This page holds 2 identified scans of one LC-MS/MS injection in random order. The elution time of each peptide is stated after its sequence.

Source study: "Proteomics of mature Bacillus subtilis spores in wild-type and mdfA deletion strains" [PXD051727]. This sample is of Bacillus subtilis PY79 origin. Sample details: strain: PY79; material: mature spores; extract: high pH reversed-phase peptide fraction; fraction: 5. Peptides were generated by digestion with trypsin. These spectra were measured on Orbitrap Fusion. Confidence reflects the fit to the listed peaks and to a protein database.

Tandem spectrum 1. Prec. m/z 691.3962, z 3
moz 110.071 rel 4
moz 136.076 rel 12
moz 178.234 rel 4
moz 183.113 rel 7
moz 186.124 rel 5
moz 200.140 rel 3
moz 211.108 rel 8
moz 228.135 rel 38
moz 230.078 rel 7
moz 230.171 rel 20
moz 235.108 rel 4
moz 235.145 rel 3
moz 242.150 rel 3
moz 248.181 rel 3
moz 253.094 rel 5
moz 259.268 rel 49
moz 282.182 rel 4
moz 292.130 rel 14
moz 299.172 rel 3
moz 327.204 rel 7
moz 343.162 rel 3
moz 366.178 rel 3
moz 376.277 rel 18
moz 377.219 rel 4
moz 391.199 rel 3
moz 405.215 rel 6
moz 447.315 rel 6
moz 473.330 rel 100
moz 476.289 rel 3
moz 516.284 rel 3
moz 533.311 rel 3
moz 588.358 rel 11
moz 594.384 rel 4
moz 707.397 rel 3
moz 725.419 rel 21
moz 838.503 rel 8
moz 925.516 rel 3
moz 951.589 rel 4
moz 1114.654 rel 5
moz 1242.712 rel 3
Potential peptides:
  LNVYAGLVGAYIIHDPK[TMT6plex] (very strong)
Ions assigned:
473.330	y2
228.135	b2
725.419	y4
230.171	whole tag
376.277	y1
292.130	int YAG
136.076	Y immonium
588.358	y3
838.503	y5
211.108	b2-NH3
327.204	b3
405.215	int YAGL
253.094	int HD
1114.654	y7
235.108	int YA
951.589	y6
110.071	H immonium
391.199	int VYAG
242.150	int AGL
200.140	a2
1242.712	y9
366.178	int IHD
Eluted at 81.9 min

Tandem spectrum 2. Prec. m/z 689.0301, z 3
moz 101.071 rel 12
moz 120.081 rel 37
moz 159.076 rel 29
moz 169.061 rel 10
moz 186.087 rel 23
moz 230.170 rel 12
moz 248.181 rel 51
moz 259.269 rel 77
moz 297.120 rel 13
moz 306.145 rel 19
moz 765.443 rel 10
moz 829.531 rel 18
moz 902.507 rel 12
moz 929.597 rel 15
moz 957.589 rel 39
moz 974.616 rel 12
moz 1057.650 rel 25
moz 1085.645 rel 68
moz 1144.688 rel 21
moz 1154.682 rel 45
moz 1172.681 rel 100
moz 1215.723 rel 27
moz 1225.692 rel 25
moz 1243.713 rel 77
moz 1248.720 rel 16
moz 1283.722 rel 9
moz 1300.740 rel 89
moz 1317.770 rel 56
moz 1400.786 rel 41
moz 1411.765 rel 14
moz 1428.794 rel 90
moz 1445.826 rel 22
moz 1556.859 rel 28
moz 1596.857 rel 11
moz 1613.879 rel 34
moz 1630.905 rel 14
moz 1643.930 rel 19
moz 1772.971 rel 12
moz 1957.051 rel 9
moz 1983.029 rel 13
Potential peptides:
  [TMT6plex]-K[TMT6plex]QNQQSAGQQGQFGT (strong)
Ions assigned:
1172.681	b6
1428.794	b9
1300.740	b8
1243.713	b7
1085.645	b5
957.589	b4
120.081	F immonium
1613.879	b11
159.076	y2-H2O
1556.859	b10
1215.723	a7
1057.650	a5
186.087	int GQ
1144.688	a6
306.145	y3-H2O
829.531	b3
929.597	a4
1411.765	b9-NH3
230.170	whole tag
101.071	Q immonium
1596.857	b11-NH3
1283.722	b8-NH3
Eluted at 26.6 min